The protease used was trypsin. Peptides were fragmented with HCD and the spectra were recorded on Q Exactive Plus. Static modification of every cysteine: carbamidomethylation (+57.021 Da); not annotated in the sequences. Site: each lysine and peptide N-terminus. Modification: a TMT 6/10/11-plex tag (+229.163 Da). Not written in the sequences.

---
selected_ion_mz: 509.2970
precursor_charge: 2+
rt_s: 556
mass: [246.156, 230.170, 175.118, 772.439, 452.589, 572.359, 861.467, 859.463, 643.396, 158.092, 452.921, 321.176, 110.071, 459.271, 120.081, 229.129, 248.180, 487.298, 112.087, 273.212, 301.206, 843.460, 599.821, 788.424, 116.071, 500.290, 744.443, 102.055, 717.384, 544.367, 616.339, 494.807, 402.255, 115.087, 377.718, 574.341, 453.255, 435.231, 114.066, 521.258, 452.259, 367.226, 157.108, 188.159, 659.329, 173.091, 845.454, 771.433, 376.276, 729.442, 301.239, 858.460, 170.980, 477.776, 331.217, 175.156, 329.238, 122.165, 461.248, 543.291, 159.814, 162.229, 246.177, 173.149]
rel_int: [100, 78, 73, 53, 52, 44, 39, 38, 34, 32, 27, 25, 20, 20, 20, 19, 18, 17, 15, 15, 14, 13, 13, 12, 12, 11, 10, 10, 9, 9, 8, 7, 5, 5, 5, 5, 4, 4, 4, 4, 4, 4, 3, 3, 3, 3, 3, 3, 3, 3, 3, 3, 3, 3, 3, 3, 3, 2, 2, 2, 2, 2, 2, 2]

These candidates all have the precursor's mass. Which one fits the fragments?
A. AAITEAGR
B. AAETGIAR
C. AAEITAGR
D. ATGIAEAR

Selected: D, ATGIAEAR.

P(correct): 0.99
Fragment matches: imm(E) 102.055, imm(R-NH3) 112.087, y1-H2O 157.108, y1-NH3 158.092, y1 175.118, y2-NH3 229.129, intact tag 230.170, y2 246.156, a1 273.212, b1 301.206, b2 402.255, b3 459.271, parent-H2O^2 500.290, a4 544.367, b4 572.359, y6 616.339, b5 643.396, y7 717.384, a6 744.443, b6 772.439